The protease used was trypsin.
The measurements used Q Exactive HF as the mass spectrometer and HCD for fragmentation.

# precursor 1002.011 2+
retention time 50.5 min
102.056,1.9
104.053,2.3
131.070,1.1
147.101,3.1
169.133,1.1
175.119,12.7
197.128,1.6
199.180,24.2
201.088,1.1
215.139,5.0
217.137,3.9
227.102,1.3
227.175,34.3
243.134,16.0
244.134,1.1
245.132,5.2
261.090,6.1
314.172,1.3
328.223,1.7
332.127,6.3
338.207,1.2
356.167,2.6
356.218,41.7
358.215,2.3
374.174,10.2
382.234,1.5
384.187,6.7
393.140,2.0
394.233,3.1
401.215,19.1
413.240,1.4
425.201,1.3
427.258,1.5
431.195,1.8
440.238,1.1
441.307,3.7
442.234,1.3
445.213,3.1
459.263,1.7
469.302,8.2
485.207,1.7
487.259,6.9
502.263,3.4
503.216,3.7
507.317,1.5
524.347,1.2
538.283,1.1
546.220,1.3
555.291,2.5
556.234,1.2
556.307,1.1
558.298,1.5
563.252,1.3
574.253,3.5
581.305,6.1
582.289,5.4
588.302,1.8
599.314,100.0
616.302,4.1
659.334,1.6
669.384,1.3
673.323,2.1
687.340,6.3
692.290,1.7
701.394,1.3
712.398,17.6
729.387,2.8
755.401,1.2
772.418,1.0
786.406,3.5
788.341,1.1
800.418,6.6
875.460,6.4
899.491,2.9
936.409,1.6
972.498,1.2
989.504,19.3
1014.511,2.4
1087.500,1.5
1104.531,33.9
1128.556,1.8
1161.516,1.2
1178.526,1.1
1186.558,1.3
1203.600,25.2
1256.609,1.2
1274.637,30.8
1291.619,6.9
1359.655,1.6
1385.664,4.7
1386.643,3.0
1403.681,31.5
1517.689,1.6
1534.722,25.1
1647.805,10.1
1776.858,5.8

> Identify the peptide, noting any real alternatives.
ILELMEAVDNYIPTPER [99%]

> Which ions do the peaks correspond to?
- y1, 175.119
- y3, 401.215
- y4, 502.263
- y5, 599.314
- y6, 712.398
- y7, 875.460
- y8, 989.504
- y9, 1104.531
- y10, 1203.600
- y11, 1274.637
- y12, 1403.681
- y13, 1534.722
- y14, 1647.805
- y15, 1776.858
- b2, 227.175
- b3, 356.218
- b4, 469.302
- b6, 729.387
- b7, 800.418
- b8, 899.491
- b9, 1014.511
- b10, 1128.556
- b11, 1291.619
- y3-NH3, 384.187
- y5-H2O, 581.305
- y5-NH3, 582.289
- y9-NH3, 1087.500
- y12-H2O, 1385.664
- y12-NH3, 1386.643
- y13-NH3, 1517.689
- b3-H2O, 338.207
- a2, 199.180
- a3, 328.223
- a4, 441.307
- a6, 701.394
- internal EA, 201.088
- internal LE-CO, 215.139
- internal LM-CO, 217.137
- internal PE, 227.102
- internal LE, 243.134
- internal LM, 245.132
- internal ME, 261.090
- internal MEA, 332.127
- internal ELM-H2O, 356.167
- internal ELM, 374.174
- internal DNY, 393.140
- internal PTPE, 425.201
- internal MEAV, 431.195
- internal LMEA, 445.213
- internal LELM, 487.259
- internal ELME, 503.216
- Imm-E, 102.056
- Imm-M, 104.053

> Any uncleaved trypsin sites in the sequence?
No missed cleavages.

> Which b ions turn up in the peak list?
b2, b3, b4, b6, b7, b8, b9, b10 and b11.

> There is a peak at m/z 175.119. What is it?
m/z 175.119 represents y1, namely the last residue (R), charge 1+.